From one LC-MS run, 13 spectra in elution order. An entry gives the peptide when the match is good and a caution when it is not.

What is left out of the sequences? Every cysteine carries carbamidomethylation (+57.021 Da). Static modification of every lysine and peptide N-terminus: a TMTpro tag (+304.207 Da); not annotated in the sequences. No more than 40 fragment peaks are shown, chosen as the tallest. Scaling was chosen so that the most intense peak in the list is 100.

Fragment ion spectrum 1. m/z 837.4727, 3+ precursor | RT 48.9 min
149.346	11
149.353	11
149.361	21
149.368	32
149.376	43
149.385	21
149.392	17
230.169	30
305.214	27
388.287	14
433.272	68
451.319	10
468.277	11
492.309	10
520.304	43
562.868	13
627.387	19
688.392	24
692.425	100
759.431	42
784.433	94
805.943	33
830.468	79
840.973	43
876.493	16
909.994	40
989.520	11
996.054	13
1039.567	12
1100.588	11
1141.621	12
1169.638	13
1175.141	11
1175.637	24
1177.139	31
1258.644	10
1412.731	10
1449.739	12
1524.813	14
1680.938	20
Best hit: QSPAAAPGGTDEKPSGK
How sure: 0.99
Theoretical neutral mass: 2509.3958 Da | Species: Homo sapiens
Fragment matches:
| m/z | ion |
|---|---|
| 451.319 | y1 |
| 692.425 | y4 |
| 562.868 | y5^2 |
| 627.387 | y6^2 |
| 1680.938 | y11 |
| 840.973 | y11^2 |
| 876.493 | y12^2 |
| 996.054 | y15^2 |
| 1039.567 | y16^2 |
| 433.272 | b1 |
| 520.304 | b2 |
| 688.392 | b4 |
| 759.431 | b5 |
| 830.468 | b6 |
| 909.994 | b13^2 |
| 492.309 | a2 |
| 305.214 | intact tag |

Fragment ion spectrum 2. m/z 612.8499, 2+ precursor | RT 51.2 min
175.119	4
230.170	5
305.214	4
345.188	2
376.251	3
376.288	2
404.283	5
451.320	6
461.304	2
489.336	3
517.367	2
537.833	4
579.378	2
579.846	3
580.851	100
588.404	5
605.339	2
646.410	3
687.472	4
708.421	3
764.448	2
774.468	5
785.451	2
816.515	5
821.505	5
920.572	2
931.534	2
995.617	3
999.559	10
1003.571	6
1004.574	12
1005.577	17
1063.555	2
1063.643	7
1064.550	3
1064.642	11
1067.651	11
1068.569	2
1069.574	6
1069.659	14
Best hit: ALVVEM[Oxidation]SR
How sure: 0.90
Theoretical neutral mass: 1223.6868 Da | Species: Homo sapiens
Fragment matches:
| m/z | ion |
|---|---|
| 175.119 | y1 |
| 376.251 | b1 |
| 489.336 | b2 |
| 588.404 | b3 |
| 687.472 | b4 |
| 816.515 | b5 |
| 345.188 | y3-64 |
| 785.451 | y7-64 |
| 580.851 | precursor-64^2 |
| 305.214 | intact tag |

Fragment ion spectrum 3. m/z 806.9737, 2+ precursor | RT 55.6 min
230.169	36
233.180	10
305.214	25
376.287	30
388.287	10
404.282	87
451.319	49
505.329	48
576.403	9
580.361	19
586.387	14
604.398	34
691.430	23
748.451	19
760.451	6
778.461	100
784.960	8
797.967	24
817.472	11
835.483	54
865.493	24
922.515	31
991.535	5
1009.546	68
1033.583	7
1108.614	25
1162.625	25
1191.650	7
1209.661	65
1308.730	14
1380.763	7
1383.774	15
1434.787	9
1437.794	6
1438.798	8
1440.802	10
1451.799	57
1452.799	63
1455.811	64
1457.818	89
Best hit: VTVSGSPTEK
How sure: 0.99
Theoretical neutral mass: 1611.9329 Da | Species: Homo sapiens
Fragment matches:
| m/z | ion |
|---|---|
| 451.319 | y1 |
| 580.361 | y2 |
| 778.461 | y4 |
| 865.493 | y5 |
| 922.515 | y6 |
| 1009.546 | y7 |
| 1108.614 | y8 |
| 1209.661 | y9 |
| 404.282 | b1 |
| 505.329 | b2 |
| 604.398 | b3 |
| 691.430 | b4 |
| 748.451 | b5 |
| 835.483 | b6 |
| 1033.583 | b8 |
| 1162.625 | b9 |
| 760.451 | y4-18 |
| 991.535 | y7-18 |
| 1191.650 | y9-18 |
| 586.387 | b3-18 |
| 817.472 | b6-18 |
| 376.287 | a1 |
| 576.403 | a3 |
| 797.967 | precursor-18^2 |
| 305.214 | intact tag |

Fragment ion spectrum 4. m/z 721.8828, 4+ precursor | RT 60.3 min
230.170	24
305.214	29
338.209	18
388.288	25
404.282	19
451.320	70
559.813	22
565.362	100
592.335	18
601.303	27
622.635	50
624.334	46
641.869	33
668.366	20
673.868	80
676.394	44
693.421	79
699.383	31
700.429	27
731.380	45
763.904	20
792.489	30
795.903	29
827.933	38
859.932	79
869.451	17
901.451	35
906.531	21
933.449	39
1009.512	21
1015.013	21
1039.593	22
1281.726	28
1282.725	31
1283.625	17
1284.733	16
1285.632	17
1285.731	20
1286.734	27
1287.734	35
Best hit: M[Dioxidation]SMKEVDEQM[Oxidation]LNVQNK
How sure: 0.50
Lower-ranked matches: MSM[Dioxidation]KEVDEQM[Oxidation]LNVQNK (0.35)
Fragment matches for the leading candidate:
| m/z | ion |
|---|---|
| 451.320 | y1 |
| 565.362 | y2 |
| 693.421 | y3 |
| 792.489 | y4 |
| 906.531 | y5 |
| 559.813 | b4^2 |
| 624.334 | b5^2 |
| 673.868 | b6^2 |
| 731.380 | b7^2 |
| 795.903 | b8^2 |
| 859.932 | b9^2 |
| 933.449 | b10^2 |
| 676.394 | y3-17 |
| 305.214 | intact tag |

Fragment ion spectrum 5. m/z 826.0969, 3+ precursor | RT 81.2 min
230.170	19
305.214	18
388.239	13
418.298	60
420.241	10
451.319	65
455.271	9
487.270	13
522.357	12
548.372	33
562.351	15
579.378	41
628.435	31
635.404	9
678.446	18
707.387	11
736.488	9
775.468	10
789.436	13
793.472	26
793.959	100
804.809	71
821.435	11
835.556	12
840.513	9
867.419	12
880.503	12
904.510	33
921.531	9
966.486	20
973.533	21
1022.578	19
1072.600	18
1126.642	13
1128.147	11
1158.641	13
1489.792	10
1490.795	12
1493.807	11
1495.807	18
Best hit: DSSLCVSGETLAAGTSSPK isolated at M+1
How sure: 0.90
Theoretical neutral mass: 2474.2820 Da | Species: Homo sapiens
Fragment matches:
| m/z | ion |
|---|---|
| 451.319 | y1 |
| 548.372 | y2 |
| 635.404 | y3 |
| 880.503 | y6 |
| 1022.578 | y8 |
| 420.241 | b1 |
| 707.387 | b4 |
| 867.419 | b5 |
| 966.486 | b6 |
| 305.214 | intact tag |

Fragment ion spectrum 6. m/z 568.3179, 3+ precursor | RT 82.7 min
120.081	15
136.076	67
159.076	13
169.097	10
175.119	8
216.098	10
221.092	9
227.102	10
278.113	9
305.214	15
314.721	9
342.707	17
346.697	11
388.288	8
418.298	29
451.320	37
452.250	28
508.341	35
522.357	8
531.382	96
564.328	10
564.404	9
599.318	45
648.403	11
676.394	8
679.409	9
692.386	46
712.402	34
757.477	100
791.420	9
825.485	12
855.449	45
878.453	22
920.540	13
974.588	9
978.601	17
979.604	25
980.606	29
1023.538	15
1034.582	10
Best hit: M[Oxidation]FILSDGE[Dehydrated]GK
How sure: 0.75
Lower-ranked matches: M[Oxidation]FILSD[Dehydrated]GEGK (0.10); something unlisted (0.15)
Species: Homo sapiens
Fragment matches for the leading candidate:
| m/z | ion |
|---|---|
| 451.320 | y1 |
| 508.341 | y2 |
| 676.394 | y4 |
| 791.420 | y5 |
| 878.453 | y6 |
| 452.250 | b1 |
| 599.318 | b2 |
| 712.402 | b3 |
| 825.485 | b4 |
| 648.403 | b3-64 |
| 120.081 | immonium F |
| 305.214 | intact tag |

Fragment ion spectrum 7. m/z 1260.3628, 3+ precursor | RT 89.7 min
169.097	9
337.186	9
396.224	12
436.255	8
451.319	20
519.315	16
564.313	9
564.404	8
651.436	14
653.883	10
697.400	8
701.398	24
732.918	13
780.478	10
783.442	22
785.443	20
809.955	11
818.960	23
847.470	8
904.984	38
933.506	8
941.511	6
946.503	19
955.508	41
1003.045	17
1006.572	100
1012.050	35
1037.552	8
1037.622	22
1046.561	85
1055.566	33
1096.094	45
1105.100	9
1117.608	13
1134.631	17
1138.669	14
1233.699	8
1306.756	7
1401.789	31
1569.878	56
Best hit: QKGDTPASATAGDTLSVPAPAVQPEESLK isolated at M+1
How sure: 0.99
Theoretical neutral mass: 3777.0618 Da | Species: Homo sapiens
Fragment matches:
| m/z | ion |
|---|---|
| 451.319 | y1 |
| 564.404 | y2 |
| 651.436 | y3 |
| 780.478 | y4 |
| 1006.572 | y6 |
| 1134.631 | y7 |
| 1233.699 | y8 |
| 1401.789 | y10 |
| 701.398 | y10^2 |
| 1569.878 | y12 |
| 785.443 | y12^2 |
| 1037.622 | b4 |
| 519.315 | b4^2 |
| 1138.669 | b5 |
| 1306.756 | b7 |
| 653.883 | b7^2 |
| 697.400 | b8^2 |
| 732.918 | b9^2 |
| 783.442 | b10^2 |
| 818.960 | b11^2 |
| 847.470 | b12^2 |
| 904.984 | b13^2 |
| 955.508 | b14^2 |
| 1012.050 | b15^2 |
| 1055.566 | b16^2 |
| 1105.100 | b17^2 |
| 1117.608 | y7-17 |
| 809.955 | b11-18^2 |
| 946.503 | b14-18^2 |
| 1003.045 | b15-18^2 |
| 1046.561 | b16-18^2 |
| 1096.094 | b17-18^2 |
| 169.097 | internal-PA |
| 337.186 | internal-PAPA |
| 396.224 | internal-PAVQ |
| 436.255 | internal-PAPAV |
| 564.313 | internal-PAPAVQ |

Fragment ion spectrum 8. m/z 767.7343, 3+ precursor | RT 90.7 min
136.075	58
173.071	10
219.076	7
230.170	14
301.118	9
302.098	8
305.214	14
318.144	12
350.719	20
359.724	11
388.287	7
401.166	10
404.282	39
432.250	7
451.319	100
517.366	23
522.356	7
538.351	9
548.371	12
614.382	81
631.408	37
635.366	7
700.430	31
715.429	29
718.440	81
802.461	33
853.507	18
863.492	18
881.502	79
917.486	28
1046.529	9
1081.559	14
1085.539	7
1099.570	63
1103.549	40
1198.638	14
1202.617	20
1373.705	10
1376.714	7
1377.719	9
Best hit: VLNSYW[Dioxidation]VGEDSTYK
How sure: 0.90
Theoretical neutral mass: 2300.1822 Da | Species: Homo sapiens
Fragment matches:
| m/z | ion |
|---|---|
| 451.319 | y1 |
| 614.382 | y2 |
| 715.429 | y3 |
| 802.461 | y4 |
| 917.486 | y5 |
| 1046.529 | y6 |
| 1103.549 | y7 |
| 1202.617 | y8 |
| 404.282 | b1 |
| 517.366 | b2 |
| 631.408 | b3 |
| 718.440 | b4 |
| 881.502 | b5 |
| 1099.570 | b6 |
| 1198.638 | b7 |
| 1085.539 | y7-18 |
| 700.430 | b4-18 |
| 863.492 | b5-18 |
| 1081.559 | b6-18 |
| 853.507 | a5 |
| 302.098 | internal-GED |
| 318.144 | internal-W[Dioxidation]V |
| 401.166 | internal-VGED |
| 136.075 | immonium Y |
| 305.214 | intact tag |

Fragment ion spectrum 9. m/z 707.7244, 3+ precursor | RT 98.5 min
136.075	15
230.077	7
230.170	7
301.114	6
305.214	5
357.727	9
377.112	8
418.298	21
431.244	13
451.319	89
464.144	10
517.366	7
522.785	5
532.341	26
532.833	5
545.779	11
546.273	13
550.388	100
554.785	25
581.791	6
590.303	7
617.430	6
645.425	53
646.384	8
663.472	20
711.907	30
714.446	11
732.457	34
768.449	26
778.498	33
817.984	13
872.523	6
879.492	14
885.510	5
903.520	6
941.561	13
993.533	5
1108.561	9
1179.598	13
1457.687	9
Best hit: LNLSM[Oxidation]NDAYDIVK isolated at M+1
How sure: 0.99
Theoretical neutral mass: 2119.1480 Da | Species: Homo sapiens
Fragment matches:
| m/z | ion |
|---|---|
| 451.319 | y1 |
| 550.388 | y2 |
| 663.472 | y3 |
| 778.498 | y4 |
| 941.561 | y5 |
| 418.298 | b1 |
| 532.341 | b2 |
| 645.425 | b3 |
| 732.457 | b4 |
| 879.492 | b5 |
| 993.533 | b6 |
| 1108.561 | b7 |
| 1179.598 | b8 |
| 1457.687 | b10 |
| 714.446 | b4-18 |
| 617.430 | a3 |
| 230.077 | internal-ND |
| 301.114 | internal-NDA |
| 377.112 | internal-M[Oxidation]ND |
| 464.144 | internal-SM[Oxidation]ND |
| 136.075 | immonium Y |
| 305.214 | intact tag |

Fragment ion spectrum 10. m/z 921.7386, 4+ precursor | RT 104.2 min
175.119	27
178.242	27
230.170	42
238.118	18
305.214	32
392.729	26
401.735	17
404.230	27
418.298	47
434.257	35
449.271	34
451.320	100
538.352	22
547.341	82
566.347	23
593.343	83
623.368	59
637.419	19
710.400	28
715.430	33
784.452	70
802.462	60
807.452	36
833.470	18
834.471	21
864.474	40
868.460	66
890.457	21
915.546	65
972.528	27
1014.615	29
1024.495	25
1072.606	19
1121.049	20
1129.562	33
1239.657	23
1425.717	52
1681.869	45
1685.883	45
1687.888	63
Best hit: ELPASLVNGLQPLPAHQENGFSTNGPSGDK isolated at M+1
How sure: 0.40
Lower-ranked matches: ELPASLVNGLQPLPAHQENGFSTN[Deamidated]GPSGDK (0.25); ELPASLVNGLQPLPAHQEN[Deamidated]GFSTNGPSGDK (0.20)
Species: Homo sapiens
Fragment matches for the leading candidate:
| m/z | ion |
|---|---|
| 451.320 | y1 |
| 566.347 | y2 |
| 623.368 | y3 |
| 710.400 | y4 |
| 807.452 | y5 |
| 404.230 | y5^2 |
| 864.474 | y6 |
| 434.257 | b1 |
| 547.341 | b2 |
| 715.430 | b4 |
| 802.462 | b5 |
| 915.546 | b6 |
| 1014.615 | b7 |
| 784.452 | b5-18 |
| 305.214 | intact tag |

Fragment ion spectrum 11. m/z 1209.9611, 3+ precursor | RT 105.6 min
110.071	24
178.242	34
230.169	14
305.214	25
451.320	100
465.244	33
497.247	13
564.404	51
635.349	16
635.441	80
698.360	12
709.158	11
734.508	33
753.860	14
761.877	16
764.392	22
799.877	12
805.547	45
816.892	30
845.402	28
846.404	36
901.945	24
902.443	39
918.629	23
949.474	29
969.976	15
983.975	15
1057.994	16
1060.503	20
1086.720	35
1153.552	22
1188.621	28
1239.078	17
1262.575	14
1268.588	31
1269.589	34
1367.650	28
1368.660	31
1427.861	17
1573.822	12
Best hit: CIGEGQFGDVHQGIYM[Oxidation]SPENPALAVAIK isolated at M+2
How sure: 0.95
Theoretical neutral mass: 3624.8566 Da | Species: Homo sapiens
Fragment matches:
| m/z | ion |
|---|---|
| 451.320 | y1 |
| 564.404 | y2 |
| 635.441 | y3 |
| 734.508 | y4 |
| 805.547 | y5 |
| 918.629 | y6 |
| 1086.720 | y8 |
| 465.244 | b1 |
| 635.349 | b3 |
| 764.392 | b4 |
| 949.474 | b6 |
| 1153.552 | b8 |
| 1268.588 | b9 |
| 1367.650 | b10 |
| 816.892 | b12^2 |
| 845.402 | b13^2 |
| 901.945 | b14^2 |
| 110.071 | immonium H |
| 305.214 | intact tag |
| 902.443 | b14^2 isotope |
| 1269.589 | b9 isotope |
| 1368.660 | b10 isotope |

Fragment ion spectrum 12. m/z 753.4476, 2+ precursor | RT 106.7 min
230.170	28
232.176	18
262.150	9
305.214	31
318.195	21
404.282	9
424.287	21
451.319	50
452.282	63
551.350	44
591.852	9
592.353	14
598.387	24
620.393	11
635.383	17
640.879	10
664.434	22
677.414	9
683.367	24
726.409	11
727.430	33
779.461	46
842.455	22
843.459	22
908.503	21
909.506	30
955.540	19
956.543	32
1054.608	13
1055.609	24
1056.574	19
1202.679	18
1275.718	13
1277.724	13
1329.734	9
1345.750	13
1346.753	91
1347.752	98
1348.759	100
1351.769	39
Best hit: FVLDEFK
How sure: 0.99
Theoretical neutral mass: 1504.8787 Da | Species: Homo sapiens
Fragment matches:
| m/z | ion |
|---|---|
| 451.319 | y1 |
| 598.387 | y2 |
| 727.430 | y3 |
| 842.455 | y4 |
| 955.540 | y5 |
| 1054.608 | y6 |
| 452.282 | b1 |
| 551.350 | b2 |
| 664.434 | b3 |
| 779.461 | b4 |
| 908.503 | b5 |
| 424.287 | a1 |
| 305.214 | intact tag |
| 843.459 | y4 isotope |

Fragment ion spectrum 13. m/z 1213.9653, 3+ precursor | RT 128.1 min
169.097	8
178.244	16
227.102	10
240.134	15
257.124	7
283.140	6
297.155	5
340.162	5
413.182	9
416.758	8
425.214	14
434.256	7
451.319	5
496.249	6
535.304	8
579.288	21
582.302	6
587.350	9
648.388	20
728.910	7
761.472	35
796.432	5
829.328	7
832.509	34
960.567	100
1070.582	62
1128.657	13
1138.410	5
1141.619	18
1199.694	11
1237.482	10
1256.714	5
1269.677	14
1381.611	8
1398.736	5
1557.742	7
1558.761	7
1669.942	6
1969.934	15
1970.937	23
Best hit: ETLLAQPAAGQATIPEWCQGAAPSGLEGELLR isolated at M+1
How sure: 0.90
Theoretical neutral mass: 3637.8735 Da | Species: Homo sapiens
Fragment matches:
| m/z | ion |
|---|---|
| 587.350 | y5 |
| 1070.582 | y10 |
| 1141.619 | y11 |
| 1269.677 | y13 |
| 1969.934 | y18 |
| 434.256 | b1 |
| 535.304 | b2 |
| 648.388 | b3 |
| 761.472 | b4 |
| 832.509 | b5 |
| 960.567 | b6 |
| 1128.657 | b8 |
| 1199.694 | b9 |
| 1256.714 | b10 |
| 1669.942 | b14 |
| 169.097 | internal-PA |
| 227.102 | internal-PE |
| 240.134 | internal-PAA |
| 257.124 | internal-AGQ |
| 297.155 | internal-AQP |
| 413.182 | internal-PEW |
| 425.214 | internal-PAAGQ |
| 496.249 | internal-PAAGQA |
| 1970.937 | y18 isotope |

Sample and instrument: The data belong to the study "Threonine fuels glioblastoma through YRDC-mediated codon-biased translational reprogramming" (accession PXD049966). The sample was obtained from Homo sapiens. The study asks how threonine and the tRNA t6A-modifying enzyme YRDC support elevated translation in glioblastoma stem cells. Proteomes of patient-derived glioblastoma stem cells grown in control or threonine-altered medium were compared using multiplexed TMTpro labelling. Cell pellets lysed in NP-40 buffer with protease and phosphatase inhibitors; 50 µg protein trypsin-digested, TMTpro labelled, fractionated, and analysed on an Orbitrap Fusion Lumos with MS2 acquisition. Experimental condition: strain: GSC456; material: glioblastoma stem cells; health: glioblastoma; fraction: 04. The digesting enzyme was trypsin. MS/MS on Orbitrap Fusion Lumos, fragmentation by HCD.